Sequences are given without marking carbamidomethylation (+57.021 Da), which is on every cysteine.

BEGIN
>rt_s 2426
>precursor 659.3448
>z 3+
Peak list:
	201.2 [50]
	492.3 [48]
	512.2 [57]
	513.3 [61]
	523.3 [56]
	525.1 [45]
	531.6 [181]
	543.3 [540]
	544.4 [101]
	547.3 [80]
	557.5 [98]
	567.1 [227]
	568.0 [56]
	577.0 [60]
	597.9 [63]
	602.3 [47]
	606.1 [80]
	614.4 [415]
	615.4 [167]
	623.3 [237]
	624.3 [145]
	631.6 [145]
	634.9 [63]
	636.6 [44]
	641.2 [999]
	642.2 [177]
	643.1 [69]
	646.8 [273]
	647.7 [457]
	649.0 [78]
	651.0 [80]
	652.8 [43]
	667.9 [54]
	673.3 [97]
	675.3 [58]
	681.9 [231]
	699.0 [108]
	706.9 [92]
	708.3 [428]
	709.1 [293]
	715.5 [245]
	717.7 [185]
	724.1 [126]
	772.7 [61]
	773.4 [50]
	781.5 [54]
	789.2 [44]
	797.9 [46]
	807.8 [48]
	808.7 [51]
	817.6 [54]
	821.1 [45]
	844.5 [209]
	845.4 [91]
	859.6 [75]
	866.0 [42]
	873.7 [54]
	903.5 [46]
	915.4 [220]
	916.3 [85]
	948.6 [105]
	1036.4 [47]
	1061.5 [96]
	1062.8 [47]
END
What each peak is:
543.3 y(5)
614.4 y(6)
715.5 y(7)
844.5 y(8)
724.1 y(14)^2
781.5 y(15)^2
873.7 y(17)^2
948.6 b(9)
1061.5 b(10)
531.6 b(10)^2
567.1 b(11)^2
631.6 b(12)^2
681.9 b(13)^2
717.7 b(14)^2
866.0 b(17)^2
512.2 b(5)-18
513.3 b(5)-17
675.3 b(6)-18
859.6 b(8)-18
708.3 b(14)-18^2
544.4 y(5) iso1
615.4 y(6) iso1
845.4 y(8) iso1
Suggested sequence: ETLAN[Deamidated]YLAAIAETAPEAVK
P(correct): 95%
Alternatives: nothing close
PTMs: deamidation on N5
Chemical formula: C88H142N20O31
Calculated mass: 1975.0150 Da
Mass error: -1.2 ppm
Intensity explained: 45%
Protein's organism: Eubacterium limosum
Order not shown by the fragments: E1-T2, L3-A4, Y6-A9, P15-A17, V18-K19

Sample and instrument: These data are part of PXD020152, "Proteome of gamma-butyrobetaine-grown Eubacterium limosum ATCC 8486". The specimen is from Eubacterium limosum. The sample: strain: ATCC 8486; genome: CP019962.1; material: cells; treatment: gamma-butyrobetaine as growth substrate; dose: 50 mM; medium: defined anaerobic low salt medium. The digestion used trypsin. Instrument for these spectra: Orbitrap Fusion. Fragment masses are of low resolution, good to about 0.5 m/z.